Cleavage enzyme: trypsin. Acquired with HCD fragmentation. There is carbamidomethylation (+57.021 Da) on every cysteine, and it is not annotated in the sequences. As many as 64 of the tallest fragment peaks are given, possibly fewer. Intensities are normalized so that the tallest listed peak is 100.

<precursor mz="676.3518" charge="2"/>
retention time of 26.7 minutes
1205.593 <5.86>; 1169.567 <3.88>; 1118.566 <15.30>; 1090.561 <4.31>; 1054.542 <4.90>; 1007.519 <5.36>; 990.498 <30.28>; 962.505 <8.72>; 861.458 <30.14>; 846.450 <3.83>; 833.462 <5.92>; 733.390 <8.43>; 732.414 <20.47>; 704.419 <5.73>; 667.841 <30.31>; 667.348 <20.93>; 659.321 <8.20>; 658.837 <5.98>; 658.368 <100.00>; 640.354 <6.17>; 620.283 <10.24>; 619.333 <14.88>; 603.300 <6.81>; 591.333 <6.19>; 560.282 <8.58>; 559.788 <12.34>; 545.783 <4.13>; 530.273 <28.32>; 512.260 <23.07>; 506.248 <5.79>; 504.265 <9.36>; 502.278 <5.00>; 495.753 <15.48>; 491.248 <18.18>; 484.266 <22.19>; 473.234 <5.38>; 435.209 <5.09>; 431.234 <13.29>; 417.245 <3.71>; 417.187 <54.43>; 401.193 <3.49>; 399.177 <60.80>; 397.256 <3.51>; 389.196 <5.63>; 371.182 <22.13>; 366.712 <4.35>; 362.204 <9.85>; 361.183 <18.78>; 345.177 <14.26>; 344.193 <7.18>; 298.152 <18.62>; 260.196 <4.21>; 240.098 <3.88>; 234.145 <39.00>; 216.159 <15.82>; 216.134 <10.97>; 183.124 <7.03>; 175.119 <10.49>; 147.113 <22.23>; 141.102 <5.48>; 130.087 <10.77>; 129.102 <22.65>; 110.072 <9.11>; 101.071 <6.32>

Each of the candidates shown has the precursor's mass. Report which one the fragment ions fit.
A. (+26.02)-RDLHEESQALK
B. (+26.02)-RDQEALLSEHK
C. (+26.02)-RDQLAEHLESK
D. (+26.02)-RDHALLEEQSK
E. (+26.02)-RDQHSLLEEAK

D, which is (+26.02)-RDHALLEEQSK.

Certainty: 85%
Annotation:
y1 +K: 147.113
y2 +S: 234.145
y3 +Q: 362.204
y4 +E: 491.248
y5 +E: 620.283
y7 +LL: 846.450
y9 +HA: 1054.542
y10 +D: 1169.567
b1 +(+26.02)-R: 183.124
b2 +D: 298.152
b3 +H: 435.209
b4 +A: 506.248
b5 +L: 619.333
b6 +L: 732.414
b6^2+: 366.712
b7 +E: 861.458
b7^2+: 431.234
b8 +E: 990.498
b8^2+: 495.753
b9 +Q: 1118.566
b9^2+: 559.788
b10 +S: 1205.593
b10^2+: 603.300
y1-H2O: 129.102
y1-NH3: 130.087
y2-H2O: 216.134
y3-H2O: 344.193
y3-NH3: 345.177
y4-H2O: 473.234
a5: 591.333
a6: 704.419
a7: 833.462
a8: 962.505
a9: 1090.561
parent-H2O^2+: 667.348
parent-NH3^2+: 667.841
imm Q: 101.071
imm H: 110.072